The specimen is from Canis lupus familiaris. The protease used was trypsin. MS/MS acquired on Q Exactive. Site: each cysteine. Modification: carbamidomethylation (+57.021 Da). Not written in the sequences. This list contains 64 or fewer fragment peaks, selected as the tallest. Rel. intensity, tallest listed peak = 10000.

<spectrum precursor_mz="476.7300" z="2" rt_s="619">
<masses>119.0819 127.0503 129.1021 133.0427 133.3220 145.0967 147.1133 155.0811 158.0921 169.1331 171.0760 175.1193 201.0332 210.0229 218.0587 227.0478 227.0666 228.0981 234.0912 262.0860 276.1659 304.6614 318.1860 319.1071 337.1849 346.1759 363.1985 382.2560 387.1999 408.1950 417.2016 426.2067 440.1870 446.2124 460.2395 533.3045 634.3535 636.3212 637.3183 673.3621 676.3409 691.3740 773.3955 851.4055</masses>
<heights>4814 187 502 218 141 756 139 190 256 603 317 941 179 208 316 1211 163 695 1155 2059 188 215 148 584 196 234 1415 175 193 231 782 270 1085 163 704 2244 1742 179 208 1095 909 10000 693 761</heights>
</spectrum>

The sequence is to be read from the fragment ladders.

From precursor m/z 476.7300 and charge 2+, the neutral mass comes to 951.445 Da.

y series from the C-terminal end, starting value H2O + H+ (19.018):
y1 175.1193: +156.1015 = R
y2 276.1659: +101.0466 = T
y3 363.1985: +87.0326 = S
y5 533.3045: +170.1060 = perhaps A + V, or G + L/I (order unknown)
y6 634.3535: +101.0490 = T
y7 691.3740: +57.0205 = G
y8 851.4055: +160.0315 = C(+57.02)
Remainder from the last y ion to MH+: 101.05 = T

b series, read from the N-terminus, starting from a proton (1.007):
b2 262.0860: +261.0787 = perhaps C(+57.02) + T, or M(+15.99) + N (order unknown)
b3 319.1071: +57.0211 = G

From these steps alone: TCGT[170.1060]STR.

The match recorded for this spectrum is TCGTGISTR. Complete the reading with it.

GI accounts for the 170.1060 gap (calc. 170.106).
Calculated mass 951.444 Da; observed 951.445 Da.

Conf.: 99%
Peak identities: y1 = 175.1193 | y2 = 276.1659 | y3 = 363.1985 | y5 = 533.3045 | y6 = 634.3535 | y7 = 691.3740 | y8 = 851.4055 | y8^2+ = 426.2067 | b2 = 262.0860 | b3 = 319.1071 | y1-NH3 = 158.0921 | y3-NH3 = 346.1759 | y7-H2O = 673.3621 | y7-H2O^2+ = 337.1849 | y8-H2O^2+ = 417.2016 | a2 = 234.0912 | int. CG = 218.0587 | Imm-C(cam) = 133.0427